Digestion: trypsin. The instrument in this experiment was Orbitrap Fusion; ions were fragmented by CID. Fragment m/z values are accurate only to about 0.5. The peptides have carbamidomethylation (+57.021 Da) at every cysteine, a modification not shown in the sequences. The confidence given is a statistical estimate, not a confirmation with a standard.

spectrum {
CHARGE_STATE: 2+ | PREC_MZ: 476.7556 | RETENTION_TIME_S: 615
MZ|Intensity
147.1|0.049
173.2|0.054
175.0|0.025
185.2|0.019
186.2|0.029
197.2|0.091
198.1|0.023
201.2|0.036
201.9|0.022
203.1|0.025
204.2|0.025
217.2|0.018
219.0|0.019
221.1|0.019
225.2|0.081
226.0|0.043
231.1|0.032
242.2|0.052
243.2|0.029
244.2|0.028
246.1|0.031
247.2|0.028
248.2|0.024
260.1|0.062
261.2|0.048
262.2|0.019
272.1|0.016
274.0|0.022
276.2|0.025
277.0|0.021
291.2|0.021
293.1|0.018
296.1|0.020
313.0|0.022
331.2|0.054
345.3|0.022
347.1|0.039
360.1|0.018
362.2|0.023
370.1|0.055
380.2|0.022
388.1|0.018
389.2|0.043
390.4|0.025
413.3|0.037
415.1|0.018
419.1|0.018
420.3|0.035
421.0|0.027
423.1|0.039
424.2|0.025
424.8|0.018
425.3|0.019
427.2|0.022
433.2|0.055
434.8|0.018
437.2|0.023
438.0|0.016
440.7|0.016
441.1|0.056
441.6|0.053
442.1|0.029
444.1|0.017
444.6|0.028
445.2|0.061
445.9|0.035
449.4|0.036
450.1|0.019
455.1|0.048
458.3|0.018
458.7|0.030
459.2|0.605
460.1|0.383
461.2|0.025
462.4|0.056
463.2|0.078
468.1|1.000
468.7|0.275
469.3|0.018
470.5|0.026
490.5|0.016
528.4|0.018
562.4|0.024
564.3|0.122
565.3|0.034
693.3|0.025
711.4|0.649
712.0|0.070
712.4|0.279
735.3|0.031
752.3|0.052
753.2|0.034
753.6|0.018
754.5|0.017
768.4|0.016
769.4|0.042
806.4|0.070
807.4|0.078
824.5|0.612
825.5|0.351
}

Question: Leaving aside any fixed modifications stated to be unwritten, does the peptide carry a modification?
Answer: No, none to report.

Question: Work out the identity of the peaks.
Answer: 147.1 (y1 +K), 463.2 (y5), 564.3 (y6 +T), 711.4 (y7 +F), 824.5 (y8 +I), 242.2 (b2 +KI), 389.2 (b3 +F), 445.2 (y5-H2O), 807.4 (y8-NH3), 225.2 (b2-NH3), 468.1 (precursor-H2O²⁺), 565.3 (y6 M+1), 825.5 (y8 M+1)

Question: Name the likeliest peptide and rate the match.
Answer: KIFTSGGDK
Confidence: 0.95
Runners-up: n/a